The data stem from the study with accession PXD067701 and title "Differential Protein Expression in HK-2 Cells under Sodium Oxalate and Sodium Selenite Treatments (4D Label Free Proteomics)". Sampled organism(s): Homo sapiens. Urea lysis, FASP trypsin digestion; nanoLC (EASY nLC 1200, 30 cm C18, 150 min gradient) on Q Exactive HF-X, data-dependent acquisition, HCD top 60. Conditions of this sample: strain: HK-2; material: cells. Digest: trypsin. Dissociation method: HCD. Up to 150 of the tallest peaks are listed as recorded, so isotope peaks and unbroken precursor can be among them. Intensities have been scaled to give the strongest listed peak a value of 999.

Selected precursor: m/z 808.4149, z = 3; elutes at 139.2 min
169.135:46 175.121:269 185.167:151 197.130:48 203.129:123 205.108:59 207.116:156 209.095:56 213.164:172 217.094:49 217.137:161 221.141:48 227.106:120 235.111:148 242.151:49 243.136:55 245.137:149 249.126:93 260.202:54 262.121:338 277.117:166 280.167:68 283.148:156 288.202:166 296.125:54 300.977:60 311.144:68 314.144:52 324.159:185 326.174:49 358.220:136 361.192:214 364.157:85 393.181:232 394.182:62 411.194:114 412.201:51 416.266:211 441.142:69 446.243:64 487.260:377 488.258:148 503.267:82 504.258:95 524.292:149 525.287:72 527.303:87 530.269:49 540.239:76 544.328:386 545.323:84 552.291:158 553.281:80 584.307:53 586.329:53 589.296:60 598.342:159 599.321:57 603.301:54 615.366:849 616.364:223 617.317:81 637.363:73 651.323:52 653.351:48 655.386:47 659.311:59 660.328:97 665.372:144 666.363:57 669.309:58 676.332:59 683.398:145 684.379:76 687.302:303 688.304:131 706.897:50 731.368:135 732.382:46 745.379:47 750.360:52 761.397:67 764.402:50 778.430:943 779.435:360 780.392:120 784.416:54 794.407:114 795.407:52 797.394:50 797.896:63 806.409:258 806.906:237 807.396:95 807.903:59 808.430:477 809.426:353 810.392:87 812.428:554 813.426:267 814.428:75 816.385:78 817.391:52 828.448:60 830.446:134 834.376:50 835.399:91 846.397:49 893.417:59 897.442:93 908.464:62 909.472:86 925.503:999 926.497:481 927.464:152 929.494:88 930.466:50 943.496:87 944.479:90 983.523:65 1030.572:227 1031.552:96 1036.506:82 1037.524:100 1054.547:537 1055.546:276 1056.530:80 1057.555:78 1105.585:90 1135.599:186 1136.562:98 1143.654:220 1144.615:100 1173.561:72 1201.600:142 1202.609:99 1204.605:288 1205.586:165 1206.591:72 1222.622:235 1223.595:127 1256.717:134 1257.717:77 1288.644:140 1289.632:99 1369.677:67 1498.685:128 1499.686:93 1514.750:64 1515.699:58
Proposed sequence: EPVPFIEPPESFEFYAQQLR (prob. 99%)
Modified residues: none
Chemical formula: C115H163N25O33
Explained intensity: 55%
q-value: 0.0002
Source protein: Leucine-rich PPR motif-containing protein, mitochondrial (LRPPRC, P42704)
Residues: 1368-1387
Taxon: Homo sapiens
Observed mass: 2422.223 Da
Cleavage: one end was not made by the enzyme
Matched peaks: 169.135 internal PV-28, 175.121 y1, 197.130 internal PV, 207.116 internal SF-28, 209.095 b2-18, 227.106 b2, 235.111 internal SF, 242.151 internal QL, 243.136 internal IE, 283.148 internal FY-28, 288.202 y2, 311.144 internal FY, 324.159 internal EPP, 326.174 b3, 364.157 internal ESF, 411.194 internal PPES, 412.201 internal PPES isotope, 416.266 y3, 487.260 internal PFIE, 527.303 y4-17, 544.328 y4, 552.291 b5-18, 598.342 y5-17, 615.366 y5, 616.364 y5 isotope, 655.386 a6, 665.372 b6-18, 683.398 b6, 687.302 internal PPESFE, 688.304 internal PPESFE isotope, 761.397 y6-17, 778.430 y6, 779.435 y6 isotope, 794.407 b7-18, 795.407 b7-18 isotope, 797.394 y13-18(2+), 797.896 y13-17(2+), 806.409 y13(2+), 806.906 y13(2+) isotope, 812.428 b7, 813.426 b7 isotope, 814.428 b7 2nd isotope, 908.464 y7-17, 909.472 b8, 925.503 y7, 927.464 y15(2+), 1037.524 y8-17, 1054.547 y8, 1055.546 y8 isotope, 1135.599 b10, 1201.600 y9, 1202.609 y9 isotope, 1204.605 b11-18, 1222.622 b11, 1288.644 y10, 1369.677 b12, 1514.750 y12